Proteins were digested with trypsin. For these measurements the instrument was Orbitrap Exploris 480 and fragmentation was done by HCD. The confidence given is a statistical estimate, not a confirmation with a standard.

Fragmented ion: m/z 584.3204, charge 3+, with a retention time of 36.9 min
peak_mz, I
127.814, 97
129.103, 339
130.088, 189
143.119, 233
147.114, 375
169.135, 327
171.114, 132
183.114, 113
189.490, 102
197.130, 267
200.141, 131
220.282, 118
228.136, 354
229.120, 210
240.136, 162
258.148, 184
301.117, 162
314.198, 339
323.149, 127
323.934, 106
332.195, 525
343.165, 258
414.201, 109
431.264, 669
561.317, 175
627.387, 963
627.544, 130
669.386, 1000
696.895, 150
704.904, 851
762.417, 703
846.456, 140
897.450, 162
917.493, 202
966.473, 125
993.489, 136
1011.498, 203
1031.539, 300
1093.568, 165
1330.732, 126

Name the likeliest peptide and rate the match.
GGLDAPNRETLPVVGQK (confidence 99%)

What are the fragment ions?
y1-H2O = 129.10; y1-NH3 = 130.09; GL-CO internal = 143.12; y1 = 147.11; PV-CO internal = 169.14; GL internal = 171.11; PV internal = 197.13; a3 = 200.14; b3 = 228.14; LD internal = 229.12; y2-NH3 = 258.15; y6++ = 314.20; y3 = 332.20; b4 = 343.17; b5 = 414.20; y4 = 431.26; y6 = 627.39; y12++ = 669.39; y13++ = 704.90; y14++ = 762.42; b10-H2O = 993.49; b10 = 1011.50

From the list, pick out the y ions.
y1, y3, y4, y6, y12, y13 and y14.

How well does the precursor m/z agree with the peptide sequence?
Theoretical m/z = 584.3197, thus error = +1.2 ppm.

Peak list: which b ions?
b3, b4, b5 and b10.

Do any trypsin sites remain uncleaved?
1 in total, after R8.